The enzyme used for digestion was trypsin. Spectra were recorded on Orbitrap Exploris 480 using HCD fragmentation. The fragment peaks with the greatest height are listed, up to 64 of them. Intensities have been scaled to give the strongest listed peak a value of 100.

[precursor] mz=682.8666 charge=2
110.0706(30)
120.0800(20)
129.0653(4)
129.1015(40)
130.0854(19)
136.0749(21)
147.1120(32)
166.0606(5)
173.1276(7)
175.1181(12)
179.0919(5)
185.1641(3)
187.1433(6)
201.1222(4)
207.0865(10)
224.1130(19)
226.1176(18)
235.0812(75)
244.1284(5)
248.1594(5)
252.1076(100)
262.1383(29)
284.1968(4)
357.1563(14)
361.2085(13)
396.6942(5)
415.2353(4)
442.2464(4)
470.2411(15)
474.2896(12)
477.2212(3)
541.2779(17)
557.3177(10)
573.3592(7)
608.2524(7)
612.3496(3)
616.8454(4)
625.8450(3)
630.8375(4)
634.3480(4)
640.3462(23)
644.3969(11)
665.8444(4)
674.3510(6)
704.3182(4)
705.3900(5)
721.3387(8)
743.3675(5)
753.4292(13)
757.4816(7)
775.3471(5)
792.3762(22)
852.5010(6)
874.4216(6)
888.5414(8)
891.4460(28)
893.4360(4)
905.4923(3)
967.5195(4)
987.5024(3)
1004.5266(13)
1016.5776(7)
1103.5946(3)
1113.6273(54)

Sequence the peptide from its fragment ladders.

The precursor m/z of 682.8666 at charge 2+ translates to a neutral mass of 1363.719 Da.

The y series goes from the C-terminus, and its starting value is water plus a proton (19.018):
y1 147.1120: +128.0942 = K
y2 262.1383: +115.0263 = D
y3 361.2085: +99.0702 = V
y4 474.2896: +113.0811 = L/I
y5 573.3592: +99.0696 = V
y6 644.3969: +71.0377 = A
y7 757.4816: +113.0847 = L/I
y9 1016.5776: +259.0960 = possibly C(+57.02) + V, or M + Q
y10 1113.6273: +97.0497 = P
Beyond the last y ion, up to the whole peptide (MH+): 251.10 = possibly H + N

b-ion ladder, read starting at the N-terminus, from a single proton (1.007):
b2 252.1076: +251.1003 = possibly H + N
b4 477.2212: +225.1136 = possibly P + Q
b5 608.2524: +131.0312 = M
b6 721.3387: +113.0863 = L/I
b7 792.3762: +71.0375 = A
b8 891.4460: +99.0698 = V
b9 1004.5266: +113.0806 = L/I
b10 1103.5946: +99.0680 = V
Last b -> MH+ - H2O (whole peptide): 243.12 = possibly D + K, or G + W, or R + S

From b 477.2212, y 1016.5776 and the neutral mass: 128.07 = Q

These steps get as far as [251.1003]PQMLAVLVDK, leaving the gaps open. Read L as L or I.

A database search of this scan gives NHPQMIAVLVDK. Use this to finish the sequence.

Gap 251.1003 -> NH (251.102)
The peptide's calculated mass is 1363.728 Da.

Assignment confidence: secure, 99%
Fragment matches:
147.1120 y1+
262.1383 y2+
361.2085 y3+
474.2896 y4+
573.3592 y5+
644.3969 y6+
757.4816 y7+
1016.5776 y9+
1113.6273 y10+
557.3177 y10++
625.8450 y11++
252.1076 b2+
477.2212 b4+
608.2524 b5+
721.3387 b6+
792.3762 b7+
396.6942 b7++
891.4460 b8+
1004.5266 b9+
1103.5946 b10+
129.1015 y1-H2O+
130.0854 y1-NH3+
244.1284 y2-H2O+
616.8454 y11-H2O++
235.0812 b2-NH3+
704.3182 b6-NH3+
775.3471 b7-NH3+
874.4216 b8-NH3+
987.5024 b9-NH3+
224.1130 a2+
674.3510 precursor-NH3++
226.1176 int PQ
284.1968 int IAV
357.1563 int PQM
415.2353 int MIAV
470.2411 int PQMI
541.2779 int PQMIA
640.3462 int PQMIAV
110.0706 immonium H